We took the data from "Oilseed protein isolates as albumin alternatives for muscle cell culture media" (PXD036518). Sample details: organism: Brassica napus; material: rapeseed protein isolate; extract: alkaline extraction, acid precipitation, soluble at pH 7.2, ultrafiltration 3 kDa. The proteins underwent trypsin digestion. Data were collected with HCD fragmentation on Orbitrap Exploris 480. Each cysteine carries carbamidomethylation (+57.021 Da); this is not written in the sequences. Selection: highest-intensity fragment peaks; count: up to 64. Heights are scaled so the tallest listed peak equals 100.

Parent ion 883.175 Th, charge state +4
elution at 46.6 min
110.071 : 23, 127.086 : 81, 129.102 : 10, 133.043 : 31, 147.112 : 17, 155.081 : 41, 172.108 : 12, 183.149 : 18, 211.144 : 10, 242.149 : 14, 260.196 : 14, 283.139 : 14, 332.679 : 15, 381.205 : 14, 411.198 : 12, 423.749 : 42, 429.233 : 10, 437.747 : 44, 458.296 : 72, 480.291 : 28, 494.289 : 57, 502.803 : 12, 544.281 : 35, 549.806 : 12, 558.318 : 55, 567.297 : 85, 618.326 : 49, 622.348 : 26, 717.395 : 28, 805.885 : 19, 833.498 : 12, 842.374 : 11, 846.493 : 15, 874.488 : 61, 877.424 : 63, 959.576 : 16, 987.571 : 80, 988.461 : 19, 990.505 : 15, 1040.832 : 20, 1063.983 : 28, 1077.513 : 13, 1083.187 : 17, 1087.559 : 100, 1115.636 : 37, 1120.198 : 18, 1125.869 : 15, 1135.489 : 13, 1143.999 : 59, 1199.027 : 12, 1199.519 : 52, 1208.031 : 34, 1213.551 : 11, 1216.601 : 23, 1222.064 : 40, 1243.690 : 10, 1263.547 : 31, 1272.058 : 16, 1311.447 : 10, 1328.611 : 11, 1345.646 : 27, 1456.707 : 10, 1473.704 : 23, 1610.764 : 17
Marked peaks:
110.07,imm(H)
127.09,a_2
129.10,y_1-H2O
133.04,imm(C(cam))
147.11,y_1
155.08,b_2
183.15,internal-PL-CO
211.14,internal-PL
242.15,internal-LQ
260.20,y_2
283.14,b_3
332.68,b_6++
381.21,b_7++
411.20,b_4
429.23,b_8-NH3++
437.75,b_8++
458.30,y_4
494.29,b_9++
544.28,y_9++
549.81,b_10-NH3++
558.32,b_10++
567.30,b_5
618.33,y_5
622.35,b_11++
717.40,y_6
805.89,y_13++
846.49,a_8
874.49,b_8
877.42,y_7
959.58,a_9
987.57,b_9
988.46,y_24+++
990.51,y_8
1063.98,y_17++
1083.19,y_26+++
1087.56,y_9
1115.64,b_10
1125.87,y_27+++
1135.49,y_18-NH3++
1144.00,y_18++
1199.03,y_19-H2O++
1199.52,y_19-NH3++
1208.03,y_19++
1213.55,b_20-NH3++
1216.60,y_10
1222.06,b_20++
1243.69,b_11
1263.55,y_20-NH3++
1272.06,y_20++
1328.61,y_21++
1345.65,y_11
1473.70,y_12
1610.76,y_13
Candidates, best first:
#1 GPQQRPPLLQQCCNELHQEEPLCVCPTLK (prob. 99%)
Calculated mass: 3528.6734 Da | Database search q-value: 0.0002 | Measured neutral mass: 3528.671 Da | Peptide ends: one end was not made by the enzyme | Stretches of unproven order: G1-P2, C13-L16, P26-T27